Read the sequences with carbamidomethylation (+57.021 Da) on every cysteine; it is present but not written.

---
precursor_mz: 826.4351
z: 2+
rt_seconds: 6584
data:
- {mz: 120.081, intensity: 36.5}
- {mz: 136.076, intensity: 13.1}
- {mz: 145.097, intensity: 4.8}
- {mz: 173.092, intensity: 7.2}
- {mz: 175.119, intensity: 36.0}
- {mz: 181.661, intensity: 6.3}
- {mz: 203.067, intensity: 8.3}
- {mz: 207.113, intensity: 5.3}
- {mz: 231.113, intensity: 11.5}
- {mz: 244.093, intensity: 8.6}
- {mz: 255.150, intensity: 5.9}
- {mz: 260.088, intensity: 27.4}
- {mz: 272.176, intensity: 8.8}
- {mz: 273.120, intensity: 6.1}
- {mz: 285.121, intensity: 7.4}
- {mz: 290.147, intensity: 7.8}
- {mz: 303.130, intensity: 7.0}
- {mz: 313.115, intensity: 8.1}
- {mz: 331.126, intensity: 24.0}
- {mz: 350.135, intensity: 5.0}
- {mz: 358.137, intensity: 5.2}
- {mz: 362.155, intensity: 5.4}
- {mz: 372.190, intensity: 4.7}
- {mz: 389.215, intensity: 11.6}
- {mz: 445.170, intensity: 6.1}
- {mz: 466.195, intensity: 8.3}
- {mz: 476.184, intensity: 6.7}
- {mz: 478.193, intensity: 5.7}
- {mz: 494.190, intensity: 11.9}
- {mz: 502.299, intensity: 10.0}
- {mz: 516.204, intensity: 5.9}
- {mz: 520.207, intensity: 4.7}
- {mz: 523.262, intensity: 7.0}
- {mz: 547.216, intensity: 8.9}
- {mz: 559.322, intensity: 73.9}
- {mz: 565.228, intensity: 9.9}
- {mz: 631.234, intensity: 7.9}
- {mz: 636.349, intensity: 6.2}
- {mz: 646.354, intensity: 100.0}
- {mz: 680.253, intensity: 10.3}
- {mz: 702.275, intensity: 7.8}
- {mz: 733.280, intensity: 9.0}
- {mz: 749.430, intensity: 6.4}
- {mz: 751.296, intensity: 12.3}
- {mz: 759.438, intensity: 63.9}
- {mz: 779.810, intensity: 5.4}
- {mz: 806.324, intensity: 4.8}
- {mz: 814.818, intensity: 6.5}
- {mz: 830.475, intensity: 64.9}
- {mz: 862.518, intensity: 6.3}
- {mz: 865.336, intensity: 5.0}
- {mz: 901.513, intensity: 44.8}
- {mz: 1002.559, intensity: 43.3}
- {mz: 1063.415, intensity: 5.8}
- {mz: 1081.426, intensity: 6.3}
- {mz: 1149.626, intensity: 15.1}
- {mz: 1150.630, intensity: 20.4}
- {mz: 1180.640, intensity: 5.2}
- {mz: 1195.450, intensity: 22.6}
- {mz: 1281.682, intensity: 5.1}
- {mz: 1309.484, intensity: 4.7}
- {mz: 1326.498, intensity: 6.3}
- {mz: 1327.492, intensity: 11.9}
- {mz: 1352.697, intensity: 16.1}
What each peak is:
- y1 +R, 175.12
- y4 +GYQ, 523.26
- y5 +L, 636.35
- y6 +L, 749.43
- y7 +L, 862.52
- y10 +GNF, 1180.64
- y12 +GD, 1352.70
- a2, 272.18
- immonium F, 120.08
- immonium Y, 136.08
Best hit: WLGDGNFLLLGYQR (prob. 0.90)
Modifications: none
Theoretical neutral mass: 1650.8518 Da
Share of listed intensity explained: 15%
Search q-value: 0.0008
Protein match: NAD-specific glutamate dehydrogenase (gdh, O53203)
Residues: 228-241
Organism: Mycobacterium tuberculosis
Likely co-fragmented peptide: SDGAYADASNQDMFTAALSGLVDR/3 at m/z 825.71, with b2 203.07, b3 260.09, y2 290.15, b4 331.13, y3 389.22, b5 494.19, y4 502.30, y5 559.32, b6 565.23, y6 646.35, b7 680.25, y7 759.44, y8 830.48, y9 901.51, y10 1002.56, y11 1149.63, b12 1195.45, b13 1326.50

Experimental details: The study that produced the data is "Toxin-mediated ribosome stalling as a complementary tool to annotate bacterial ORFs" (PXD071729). Sample: Mycobacterium tuberculosis H37Rv. Digestion enzyme: trypsin. For these measurements the instrument was Orbitrap Eclipse.